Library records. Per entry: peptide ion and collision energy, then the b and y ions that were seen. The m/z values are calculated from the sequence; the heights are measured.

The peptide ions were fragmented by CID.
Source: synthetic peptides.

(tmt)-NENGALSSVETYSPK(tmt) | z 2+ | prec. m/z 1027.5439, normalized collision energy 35
344.213/0.060 (b1)
376.276/0.180 (y1)
473.256/1.000 (b2)
560.361/0.360 (y3)
570.311/0.020 (y8(2+))
587.299/0.110 (b3)
644.320/0.150 (b4)
670.369/0.020 (y10(2+))
705.888/0.010 (y11(2+))
715.357/0.380 (b5)
723.424/0.170 (y4)
824.472/0.330 (y5)
828.441/0.400 (b6)
915.473/0.210 (b7)
953.514/0.270 (y6)
1002.505/0.120 (b8)
1052.583/0.100 (y7)
1101.574/0.170 (b9)
1139.615/0.190 (y8)
1226.647/0.350 (y9)
1230.616/0.320 (b10)
1331.664/0.170 (b11)
1339.731/0.160 (y10)
1410.768/0.050 (y11)
1467.789/0.110 (y12)
1494.727/0.160 (b12)
1581.759/0.400 (b13)
1710.875/0.030 (y14)

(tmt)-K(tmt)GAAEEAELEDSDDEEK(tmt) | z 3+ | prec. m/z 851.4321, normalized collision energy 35
358.247/0.030 (b3(2+))
376.276/0.140 (y1)
393.766/0.040 (b4(2+))
458.287/0.200 (b5(2+))
505.318/0.180 (y2)
522.808/0.300 (b6(2+))
558.327/0.290 (b7(2+))
587.428/0.040 (b1)
598.262/0.020 (y8(2+))
622.848/1.000 (b8(2+))
634.361/0.290 (y3)
644.450/0.010 (b2)
654.804/0.010 (y9(2+))
679.390/0.560 (b9(2+))
715.487/0.030 (b3)
743.911/0.990 (b10(2+))
749.388/0.270 (y4)
754.844/0.010 (y11(2+))
786.524/0.030 (b4)
801.425/0.750 (b11(2+))
819.365/0.220 (y12(2+))
864.415/0.130 (y5)
902.454/0.440 (b13(2+))
915.566/0.030 (b5)
951.447/0.560 (y6)
959.968/0.450 (b14(2+))
1024.489/0.120 (b15(2+))
1044.609/0.050 (b6)
1066.474/0.430 (y7)
1089.010/0.310 (b16(2+))
1115.646/0.060 (b7)
1195.516/0.240 (y8)
1244.689/0.110 (b8)
1308.600/0.160 (y9)
1357.773/0.030 (b9)
1437.643/0.040 (y10)
1486.815/0.020 (b10)
1508.680/0.050 (y11)
1637.723/0.020 (y12)

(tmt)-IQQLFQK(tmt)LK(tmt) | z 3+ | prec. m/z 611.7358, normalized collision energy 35
343.254/0.280 (b1)
376.276/0.430 (y1)
423.812/0.130 (y3(2+))
471.313/0.190 (b2)
487.842/0.260 (y4(2+))
489.360/0.320 (y2)
561.376/0.440 (y5(2+))
599.371/0.210 (b3)
617.918/0.060 (y6(2+))
672.924/0.650 (b7(2+))
681.947/0.290 (y7(2+))
712.456/0.250 (b4)
729.466/0.250 (b8(2+))
745.977/1.000 (y8(2+))
846.618/0.150 (y3)
859.524/0.140 (b5)
974.676/0.090 (y4)
987.582/0.090 (b6)
1121.745/0.100 (y5)
1234.829/0.040 (y6)

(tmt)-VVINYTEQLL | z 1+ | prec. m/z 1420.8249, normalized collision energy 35
428.307/0.050 (b2)
541.391/0.100 (b3)
655.434/0.160 (b4)
818.497/0.210 (b5)
919.545/0.170 (b6)
1048.588/0.370 (b7)
1176.646/0.860 (b8)
1289.730/1.000 (b9)

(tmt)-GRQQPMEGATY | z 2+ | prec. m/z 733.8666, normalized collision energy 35
283.129/0.090 (y2)
287.192/0.020 (b1)
398.735/0.040 (b5(2+))
443.293/0.070 (b2)
464.255/0.190 (b6(2+))
528.777/1.000 (b7(2+))
540.230/0.030 (y5)
557.287/0.350 (b8(2+))
571.351/0.110 (b3)
592.806/0.690 (b9(2+))
643.330/0.990 (b10(2+))
671.271/0.140 (y6)
699.410/0.320 (b4)
768.323/0.180 (y7)
796.463/0.010 (b5)
896.382/0.020 (y8)
927.503/0.070 (b6)
1024.440/0.010 (y9)
1056.546/0.090 (b7)
1113.567/0.040 (b8)
1180.542/0.020 (y10)
1184.604/0.130 (b9)
1285.652/0.010 (b10)

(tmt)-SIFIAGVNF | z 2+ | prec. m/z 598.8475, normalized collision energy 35
280.129/0.390 (y2)
317.202/0.010 (b1)
379.198/0.030 (y3)
430.286/0.030 (b2)
436.219/0.090 (y4)
507.256/0.160 (y5)
577.355/0.090 (b3)
620.340/0.030 (y6)
690.439/0.260 (b4)
761.476/0.280 (b5)
767.409/0.020 (y7)
818.497/0.300 (b6)
917.566/1.000 (b7)
1031.609/0.030 (b8)

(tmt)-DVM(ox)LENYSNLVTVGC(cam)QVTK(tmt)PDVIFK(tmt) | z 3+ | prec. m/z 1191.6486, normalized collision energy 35
345.197/0.056 (b1)
376.276/0.111 (y1)
444.266/0.056 (b2)
523.344/0.167 (y2)
591.301/0.111 (b3)
636.428/0.111 (y3)
652.921/0.111 (y7(2+))
703.445/0.167 (y8(2+))
704.385/0.111 (b4)
735.497/0.333 (y4)
833.428/0.111 (b5)
897.023/0.111 (y11(2+))
925.534/0.333 (y12(2+))
947.576/1.000 (y6)
975.068/0.056 (y13(2+))
1025.592/0.500 (y14(2+))
1110.534/0.222 (b7)
1131.668/0.167 (y16(2+))
1232.206/0.111 (y18(2+))
1304.834/0.333 (y7)
1313.685/0.611 (b19(2+))
1362.211/0.056 (b20(2+))
1370.759/0.222 (y20(2+))
1405.882/0.111 (y8)
1419.724/0.278 (b21(2+))
1424.693/0.111 (b10)
1504.950/0.056 (y9)
1523.761/0.167 (b11)
1525.801/0.222 (b23(2+))
1624.809/0.056 (b12)
1723.877/0.056 (b13)
1850.061/0.111 (y12)

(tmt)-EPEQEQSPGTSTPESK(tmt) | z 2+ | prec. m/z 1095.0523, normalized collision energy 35
359.213/0.140 (b1)
376.276/0.060 (y1)
456.266/0.020 (b2)
463.308/0.190 (y2)
566.806/0.030 (y9(2+))
585.308/0.140 (b3)
592.350/0.030 (y3)
610.322/0.010 (y10(2+))
689.403/0.570 (y4)
713.367/0.120 (b4)
790.451/0.150 (y5)
802.902/0.020 (y13(2+))
842.409/0.250 (b5)
867.423/0.010 (y14(2+))
877.483/0.200 (y6)
915.950/0.220 (y15(2+))
970.468/0.410 (b6)
978.531/0.090 (y7)
1035.552/0.110 (y8)
1057.500/0.580 (b7)
1132.605/1.000 (y9)
1211.574/0.030 (b9)
1219.637/0.300 (y10)
1312.622/0.090 (b10)
1347.695/0.120 (y11)
1399.654/0.060 (b11)
1476.738/0.060 (y12)
1500.702/0.170 (b12)
1604.797/0.030 (y13)
1726.797/0.110 (b14)
1733.839/0.020 (y14)
1813.829/0.040 (b15)
1830.892/0.270 (y15)

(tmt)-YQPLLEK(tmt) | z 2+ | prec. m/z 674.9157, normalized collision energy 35
376.276/0.210 (y1)
393.234/0.330 (b1)
505.318/0.160 (y2)
521.292/0.670 (b2)
618.345/0.160 (b3)
731.429/0.160 (b4)
828.539/1.000 (y5)
844.513/0.100 (b5)
956.598/0.140 (y6)
973.556/0.160 (b6)

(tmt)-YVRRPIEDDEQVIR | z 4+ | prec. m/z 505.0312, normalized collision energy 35
175.119/0.050 (y1)
288.203/0.060 (y2)
324.705/0.020 (b3(2+))
338.885/0.020 (b6(3+))
381.899/0.150 (b7(3+))
387.271/0.130 (y3)
402.756/0.020 (b4(2+))
420.242/0.910 (b8(3+))
451.282/0.010 (b5(2+))
458.584/1.000 (b9(3+))
492.302/0.040 (b2)
507.824/0.010 (b6(2+))
515.330/0.090 (y4)
544.284/0.290 (b11(3+))
572.345/0.020 (b7(2+))
577.307/0.130 (b12(3+))
615.002/0.040 (b13(3+))
629.859/0.030 (b8(2+))
644.373/0.140 (y5)
687.372/0.030 (b9(2+))
751.894/0.050 (b10(2+))
759.400/0.130 (y6)
815.923/0.050 (b11(2+))
865.457/0.030 (b12(2+))
874.427/0.010 (y7)

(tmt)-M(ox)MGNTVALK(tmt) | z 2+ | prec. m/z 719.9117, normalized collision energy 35
376.276/0.750 (y1)
377.206/0.125 (b1)
489.360/0.500 (y2)
560.397/0.625 (y3)
659.465/0.375 (y4)
679.310/1.000 (b4)
760.513/0.250 (y5)
780.358/0.125 (b5)
879.427/0.250 (b6)
931.577/0.375 (y7)
950.464/0.250 (b7)
1062.618/0.125 (y8)
1063.548/0.375 (b8)

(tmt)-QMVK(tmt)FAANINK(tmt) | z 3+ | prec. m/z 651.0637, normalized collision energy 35
188.642/0.020 (y1(2+))
358.229/0.170 (b1)
359.226/0.020 (y4(2+))
376.276/0.200 (y1)
430.264/0.020 (y6(2+))
473.301/0.400 (b4(2+))
489.269/0.140 (b2)
490.319/0.520 (y2)
546.836/0.440 (b5(2+))
582.354/0.890 (b6(2+))
588.338/0.140 (b3)
603.403/0.330 (y3)
617.873/0.730 (b7(2+))
674.894/1.000 (b8(2+))
682.427/0.140 (y8(2+))
717.446/0.430 (y4)
731.436/0.630 (b9(2+))
788.483/0.720 (y5)
797.481/0.650 (y10(2+))
859.520/0.140 (y6)
945.596/0.020 (b4)
1006.588/0.170 (y7)
1092.664/0.010 (b5)
1163.701/0.020 (b6)
1234.738/0.030 (b7)
1348.781/0.010 (b8)
1461.865/0.030 (b9)
1462.915/0.020 (y9)

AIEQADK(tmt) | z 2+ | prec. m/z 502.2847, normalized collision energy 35
185.128/0.110 (b2)
314.171/0.160 (b3)
345.703/0.110 (y4(2+))
376.276/0.500 (y1)
410.224/0.590 (y5(2+))
442.230/0.270 (b4)
466.766/0.080 (y6(2+))
491.303/1.000 (y2)
513.267/0.350 (b5)
562.340/0.830 (y3)
628.294/0.180 (b6)
690.398/0.380 (y4)
819.441/0.160 (y5)

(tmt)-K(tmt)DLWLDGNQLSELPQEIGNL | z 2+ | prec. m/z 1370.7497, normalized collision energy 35
545.293/0.010 (y5)
587.428/0.050 (b1)
702.455/0.320 (b2)
770.404/0.490 (y7)
815.539/0.080 (b3)
821.472/0.060 (b10(2+))
864.988/0.040 (b11(2+))
883.488/0.080 (y8)
929.509/0.330 (b12(2+))
986.051/0.220 (b13(2+))
1001.618/0.150 (b4)
1034.578/0.010 (b14(2+))
1098.607/0.040 (b15(2+))
1099.563/0.070 (y10)
1114.703/0.170 (b5)
1163.128/0.150 (b16(2+))
1212.647/0.020 (y11)
1219.670/0.090 (b17(2+))
1229.729/1.000 (b6)
1248.181/0.020 (b18(2+))
1286.751/0.030 (b7)
1400.794/0.090 (b8)
1511.770/0.100 (y14)
1528.852/0.150 (b9)
1641.937/0.220 (b10)
1728.969/0.070 (b11)
1858.011/0.300 (b12)
1925.960/0.020 (y17)
1971.095/0.710 (b13)